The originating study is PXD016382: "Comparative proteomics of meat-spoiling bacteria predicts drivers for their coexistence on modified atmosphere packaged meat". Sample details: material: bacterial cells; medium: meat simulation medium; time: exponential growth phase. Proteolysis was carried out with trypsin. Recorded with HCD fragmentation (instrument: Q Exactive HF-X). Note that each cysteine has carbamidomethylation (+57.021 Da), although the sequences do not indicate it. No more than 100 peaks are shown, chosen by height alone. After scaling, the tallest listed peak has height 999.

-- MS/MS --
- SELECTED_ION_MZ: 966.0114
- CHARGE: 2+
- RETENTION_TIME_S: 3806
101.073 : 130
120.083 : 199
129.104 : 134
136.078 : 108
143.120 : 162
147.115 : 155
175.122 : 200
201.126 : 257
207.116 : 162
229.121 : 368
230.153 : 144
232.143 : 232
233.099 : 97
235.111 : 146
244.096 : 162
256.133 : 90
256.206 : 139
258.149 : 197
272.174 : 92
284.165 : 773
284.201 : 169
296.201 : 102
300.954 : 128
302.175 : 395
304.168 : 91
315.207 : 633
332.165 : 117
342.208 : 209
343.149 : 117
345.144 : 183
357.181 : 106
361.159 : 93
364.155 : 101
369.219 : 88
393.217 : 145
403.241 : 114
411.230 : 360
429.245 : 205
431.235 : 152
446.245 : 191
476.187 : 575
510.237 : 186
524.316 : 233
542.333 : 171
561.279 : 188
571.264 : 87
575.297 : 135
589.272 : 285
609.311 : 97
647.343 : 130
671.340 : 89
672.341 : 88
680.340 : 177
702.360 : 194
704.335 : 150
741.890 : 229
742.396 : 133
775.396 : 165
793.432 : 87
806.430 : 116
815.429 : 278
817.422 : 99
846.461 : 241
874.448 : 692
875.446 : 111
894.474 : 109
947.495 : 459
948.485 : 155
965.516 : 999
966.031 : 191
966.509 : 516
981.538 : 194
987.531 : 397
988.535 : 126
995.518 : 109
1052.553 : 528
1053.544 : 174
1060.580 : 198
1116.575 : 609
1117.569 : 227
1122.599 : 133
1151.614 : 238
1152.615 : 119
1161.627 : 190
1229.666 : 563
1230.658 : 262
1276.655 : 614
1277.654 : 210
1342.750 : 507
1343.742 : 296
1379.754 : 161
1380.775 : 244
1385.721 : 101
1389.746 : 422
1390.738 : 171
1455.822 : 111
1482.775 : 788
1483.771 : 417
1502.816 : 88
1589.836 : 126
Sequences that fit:
1) MTQDILLEIGLEEMPAK, probability 99%
Modifications: none
Molecular formula: C84H143N19O28S2
Theoretical neutral mass: 1929.9791 Da
Bonds covered: 14 of 16
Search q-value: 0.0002
Protein match: Glycine--tRNA ligase beta subunit (glyS, A0A1D2LCX4)
Organism: Brochothrix thermosphacta
Marked peaks:
ion	m/z
imm Q	101.073
y1-H2O	129.104
y1	147.115
y2-NH3	201.126
b2	233.099
int(IGL)	284.201
y3	315.207
int(DIL)	342.208
b3-H2O	343.149
int(TQD)	345.144
int(QDI)	357.181
b3	361.159
y4	446.245
b4	476.187
a5	561.279
b5-H2O	571.264
y5	575.297
b5	589.272
b6	702.360
y6	704.335
y7	817.422
y8	874.448
y8 isotope	875.446
y9	987.531
y9 isotope	988.535
y10	1116.575
y10 isotope	1117.569
y11	1229.666
y12	1342.750
y12 isotope	1343.742
y13	1455.822